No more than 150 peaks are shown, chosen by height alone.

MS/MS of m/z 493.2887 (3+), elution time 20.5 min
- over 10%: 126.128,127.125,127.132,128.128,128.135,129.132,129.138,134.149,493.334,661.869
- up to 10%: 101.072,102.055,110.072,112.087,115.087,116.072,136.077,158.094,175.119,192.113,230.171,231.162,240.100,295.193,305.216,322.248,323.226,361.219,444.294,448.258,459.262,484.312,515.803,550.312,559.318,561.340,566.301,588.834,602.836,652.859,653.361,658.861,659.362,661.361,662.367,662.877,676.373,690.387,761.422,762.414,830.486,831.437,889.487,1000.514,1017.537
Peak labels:
  101.072 immonium Q
  102.055 immonium E
  112.087 immonium R-NH3
  126.128 tag reporter
  127.125 tag reporter
  127.132 tag reporter
  128.128 tag reporter
  128.135 tag reporter
  129.132 tag reporter
  129.138 tag reporter
  134.149 tag reporter
  158.094 y1-NH3
  175.119 y1
  231.162 b1^2+
  295.193 b2^2+
  305.216 cleaved tag
  361.219 y3
  448.258 y4
  459.262 b5^2+
  515.803 b6^2+
  550.312 b7-H2O^2+
  559.318 b7^2+
  561.340 y5
  602.836 b8^2+
  690.387 y6
  761.422 y7
  889.487 y8
  1000.514 y9-NH3
  1017.537 y9
Peptide candidates:
1. [TMTpro]-RQQAELSSVR (99%)
Modified residues: a TMTpro tag on the N-terminus
Precursor mass error: +7.4 ppm
Bond coverage: 9 of 9
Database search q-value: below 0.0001
Observed mass: 1476.844 Da
Stretches of unproven order: none

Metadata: Organism: Mus musculus. The sample: material: medial prefrontal cortex. The sample was digested using trypsin. MS used: Orbitrap Fusion Lumos.